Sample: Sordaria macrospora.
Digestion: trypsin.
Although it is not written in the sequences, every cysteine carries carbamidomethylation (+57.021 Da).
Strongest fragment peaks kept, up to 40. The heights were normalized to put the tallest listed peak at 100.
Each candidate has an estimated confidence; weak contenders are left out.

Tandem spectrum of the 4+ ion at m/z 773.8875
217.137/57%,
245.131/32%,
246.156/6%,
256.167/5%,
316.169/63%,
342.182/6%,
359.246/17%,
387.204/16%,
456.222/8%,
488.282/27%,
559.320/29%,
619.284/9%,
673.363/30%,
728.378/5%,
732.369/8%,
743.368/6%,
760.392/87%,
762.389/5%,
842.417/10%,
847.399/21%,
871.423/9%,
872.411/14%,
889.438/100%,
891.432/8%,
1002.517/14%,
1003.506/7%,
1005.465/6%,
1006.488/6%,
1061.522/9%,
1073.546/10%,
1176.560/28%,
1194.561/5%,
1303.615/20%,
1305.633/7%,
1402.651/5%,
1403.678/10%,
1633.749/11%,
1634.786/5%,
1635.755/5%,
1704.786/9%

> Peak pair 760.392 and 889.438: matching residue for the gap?
The peaks are 129.046 apart, matching glutamate (E) with residue mass 129.043.

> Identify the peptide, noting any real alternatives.
#1 MLAAPPFNYLDTLDKVDDAIESNAELAR (99%)

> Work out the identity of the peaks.
a2 = 217.14 | b2 = 245.13 | y2 = 246.16 | int(LAA) = 256.17 | b3 = 316.17 | int(PPF) = 342.18 | b4 = 387.20 | int(PPFN) = 456.22 | y4 = 488.28 | y5 = 559.32 | int(PPFNY) = 619.28 | y6 = 673.36 | b7 = 728.38 | int(PPFNYL) = 732.37 | y7-NH3 = 743.37 | y7 = 760.39 | b8 = 842.42 | y8-H2O = 871.42 | y8-NH3 = 872.41 | y8 = 889.44 | y9 = 1002.52 | y10 = 1073.55 | y12 = 1303.62